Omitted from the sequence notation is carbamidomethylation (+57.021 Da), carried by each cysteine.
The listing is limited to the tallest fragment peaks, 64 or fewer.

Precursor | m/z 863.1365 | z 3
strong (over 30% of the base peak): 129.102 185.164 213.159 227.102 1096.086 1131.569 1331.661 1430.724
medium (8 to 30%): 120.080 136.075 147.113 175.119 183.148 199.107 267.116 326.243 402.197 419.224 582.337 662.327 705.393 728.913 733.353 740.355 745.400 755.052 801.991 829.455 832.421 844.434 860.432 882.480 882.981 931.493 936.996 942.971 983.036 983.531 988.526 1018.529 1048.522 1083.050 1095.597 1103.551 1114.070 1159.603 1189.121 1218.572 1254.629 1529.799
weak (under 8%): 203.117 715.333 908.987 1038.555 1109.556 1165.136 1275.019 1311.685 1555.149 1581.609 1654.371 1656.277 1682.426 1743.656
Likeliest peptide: VLLPEYGGTKVVLDDKDYFLFR
Chance of being right: 99%
Mods: none | Theoretical neutral mass: 2586.3734 Da | Explained intensity: 56% | Cleavages seen: 15 of 21 | Protein match: 10 kDa heat shock protein, mitochondrial (HSPE1, P61604) | Residues the ladder does not order: V1-L2, G7-K10, F19-F21
Ions assigned:
ion	m/z
y1	175.119
y4	582.337
y5	745.400
y6	860.432
y7	988.526
y8	1103.551
y9	1218.572
y10	1331.661
y11	1430.724
y12	1529.799
y16^2	936.996
y17^2	1018.529
y18^2	1083.050
y19^2	1131.569
b2	213.159
b3	326.243
a2	185.164
internal PE-CO	199.107
internal PE	227.102
imm. F	120.080
imm. Y	136.075

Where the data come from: Species sampled: Homo sapiens. Sample details: clinical group: histologically normal; time: fetal; material: heart; extract: basic reversed-phase peptide fractionation; method: basic reversed-phase fractionation, LTQ Orbitrap Elite; fraction: 16. Protease: trypsin. Fragmentation method: HCD.